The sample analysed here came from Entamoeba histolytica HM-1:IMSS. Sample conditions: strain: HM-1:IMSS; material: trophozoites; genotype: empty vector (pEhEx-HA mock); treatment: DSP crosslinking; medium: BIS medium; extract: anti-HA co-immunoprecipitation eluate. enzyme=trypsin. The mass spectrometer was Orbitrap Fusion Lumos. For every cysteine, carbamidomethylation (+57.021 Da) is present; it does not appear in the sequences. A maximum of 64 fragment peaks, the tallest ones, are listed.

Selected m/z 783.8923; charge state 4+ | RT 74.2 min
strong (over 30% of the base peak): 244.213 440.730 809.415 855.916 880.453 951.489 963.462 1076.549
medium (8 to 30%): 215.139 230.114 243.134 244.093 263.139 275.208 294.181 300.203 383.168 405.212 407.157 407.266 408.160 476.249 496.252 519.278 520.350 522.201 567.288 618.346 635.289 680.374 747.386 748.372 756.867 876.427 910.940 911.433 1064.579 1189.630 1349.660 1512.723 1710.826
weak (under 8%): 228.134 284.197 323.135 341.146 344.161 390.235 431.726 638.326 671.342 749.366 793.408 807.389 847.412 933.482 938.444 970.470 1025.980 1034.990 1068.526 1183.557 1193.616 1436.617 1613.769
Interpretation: SASHIALEAALETQPTYCIISEEVEDKK (high)
Formula: C135H218N34O49S; Monoisotopic mass: 3131.5333 Da; Precursor mass error: +2.2 ppm; Intensity explained: 77%; Bonds covered: 22 of 27; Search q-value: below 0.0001; From protein: Pyrophosphate--fructose 6-phosphate 1-phosphotransferase (EHI_000730, C4LZC2); Protein positions: 252-279; Species: Entamoeba histolytica; Precursor neutral mass: 3131.540 Da; Order not shown by the fragments: S1-H4, T13-Q14
Peak labels: 855.916 y14²⁺ | 951.489 b10 | 880.453 b9 | 963.462 y8 | 809.415 b8 | 1076.549 y9 | 440.730 b9²⁺ | 567.288 b6 | 1710.826 y14 | 1349.660 y11 | 496.252 b5 | 243.134 internal LE | 680.374 b7 | 911.433 y15-NH3²⁺ | 230.114 internal TQ | 275.208 y2 | 476.249 b10²⁺ | 1189.630 y10 | 1512.723 y12 | 215.139 internal LE-CO | 1064.579 b11 | 383.168 b4 | 635.289 internal PTYCI | 522.201 internal PTYC | 618.346 y5 | 747.386 y6 | 519.278 y4 | 748.372 internal PTYCII | 756.867 y12²⁺ | 910.940 y15-H2O²⁺ | 405.212 b8²⁺ | 876.427 y7 | 1034.990 y17²⁺ | 970.470 y16²⁺ | 1025.980 y17-H2O²⁺ | 807.389 y13²⁺ | 390.235 y3 | 1193.616 b12 | 933.482 b10-H2O | 431.726 b9-H2O²⁺ | 1613.769 y13